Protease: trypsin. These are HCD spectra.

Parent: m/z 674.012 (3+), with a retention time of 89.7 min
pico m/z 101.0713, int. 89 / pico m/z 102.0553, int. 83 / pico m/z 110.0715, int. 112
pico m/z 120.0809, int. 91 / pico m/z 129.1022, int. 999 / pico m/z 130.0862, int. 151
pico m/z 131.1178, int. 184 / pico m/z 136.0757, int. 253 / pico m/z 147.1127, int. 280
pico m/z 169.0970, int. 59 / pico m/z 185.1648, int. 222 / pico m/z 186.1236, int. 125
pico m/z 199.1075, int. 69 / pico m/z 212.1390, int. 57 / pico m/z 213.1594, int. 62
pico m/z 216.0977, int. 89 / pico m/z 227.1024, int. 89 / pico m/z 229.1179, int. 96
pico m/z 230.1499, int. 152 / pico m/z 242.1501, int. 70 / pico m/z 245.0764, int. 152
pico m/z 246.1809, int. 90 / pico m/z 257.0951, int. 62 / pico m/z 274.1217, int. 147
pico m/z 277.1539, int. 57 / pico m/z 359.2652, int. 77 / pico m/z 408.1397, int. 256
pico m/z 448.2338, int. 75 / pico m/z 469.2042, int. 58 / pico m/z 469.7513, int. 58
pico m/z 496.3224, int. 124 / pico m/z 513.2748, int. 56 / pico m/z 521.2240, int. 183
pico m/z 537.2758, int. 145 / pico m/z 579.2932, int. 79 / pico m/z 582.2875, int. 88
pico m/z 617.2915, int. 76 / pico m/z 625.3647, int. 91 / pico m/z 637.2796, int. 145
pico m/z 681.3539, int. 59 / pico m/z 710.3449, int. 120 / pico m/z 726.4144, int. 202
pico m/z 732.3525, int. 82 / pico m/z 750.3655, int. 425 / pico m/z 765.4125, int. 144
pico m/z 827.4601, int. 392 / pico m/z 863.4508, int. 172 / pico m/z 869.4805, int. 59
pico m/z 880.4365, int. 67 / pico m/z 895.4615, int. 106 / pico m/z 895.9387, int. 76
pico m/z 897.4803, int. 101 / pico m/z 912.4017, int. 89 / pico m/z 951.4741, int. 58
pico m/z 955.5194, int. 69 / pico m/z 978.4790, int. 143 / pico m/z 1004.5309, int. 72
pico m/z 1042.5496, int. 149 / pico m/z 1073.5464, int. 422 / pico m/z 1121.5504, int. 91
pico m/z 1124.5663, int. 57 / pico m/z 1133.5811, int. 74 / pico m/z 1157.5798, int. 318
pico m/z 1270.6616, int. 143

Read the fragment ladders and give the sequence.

The precursor sits at m/z 674.012 with charge 3+, so the neutral mass is 2019.014 Da.

y ions, from the C-terminus, starting at water plus a proton (19.018):
y1 147.1127: +128.0949 = K
y2 246.1809: +99.0682 = V
y3 359.2652: +113.0843 = L/I
y4 496.3224: +137.0572 = H
y5 625.3647: +129.0423 = E
y6 726.4144: +101.0497 = T
y7 827.4601: +101.0457 = T
y8 955.5194: +128.0593 = Q
y9 1042.5496: +87.0302 = S
y10 1157.5798: +115.0302 = tentatively D
y11 1270.6616: +113.0818 = L/I
From the end of the y ladder to the whole peptide (MH+): 749.36 = a gap that this step does not resolve

The b series is read from the N-terminus and starts from a proton (1.007):
b2 230.1499: +229.1426 = maybe K + T; order not shown
b(n) 637.2796: +407.1297 = a gap that this step does not resolve
b(n) 750.3655: +113.0859 = L/I
b(n) 863.4508: +113.0853 = L/I
b(n) 978.4790: +115.0282 = tentatively D

Result: [gap 229.1426][gap 407.1297]LL[gap 115.0282]SQTTEHLVK, incomplete where a mass is shown. L stands for leucine or isoleucine, which have the same mass.

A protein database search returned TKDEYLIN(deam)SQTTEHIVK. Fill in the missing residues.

TK weighs 229.143, for the gap of 229.1426.
DEY weighs 407.133, for the gap of 407.1297.
N(deam) weighs 115.027, for the gap of 115.0282.
Peptide mass: 2019.016 Da (calculated).

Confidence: 99%
Peak assignments: y1 (147.11) | y2 (246.18) | y3 (359.27) | y4 (496.32) | y5 (625.36) | y6 (726.41) | y7 (827.46) | y8 (955.52) | y9 (1042.55) | y10 (1157.58) | y10++ (579.29) | y11 (1270.66) | y15++ (895.94) | b2 (230.15) | b5 (637.28) | b6 (750.37) | b7 (863.45) | b8 (978.48) | y1-H2O (129.10) | y1-NH3 (130.09) | y8-NH3++ (469.75) | y16-NH3++ (951.47) | b2-H2O (212.14) | b6-H2O (732.35) | internal IV-CO (185.16) | internal IV (213.16) | internal SQ (216.10) | internal IN(deam) (229.12) | internal DE (245.08) | internal YL (277.15) | internal DEY (408.14) | internal TTEH (469.20) | internal DEYL (521.22) | imm Q (101.07) | imm E (102.06) | imm H (110.07) | imm Y (136.08)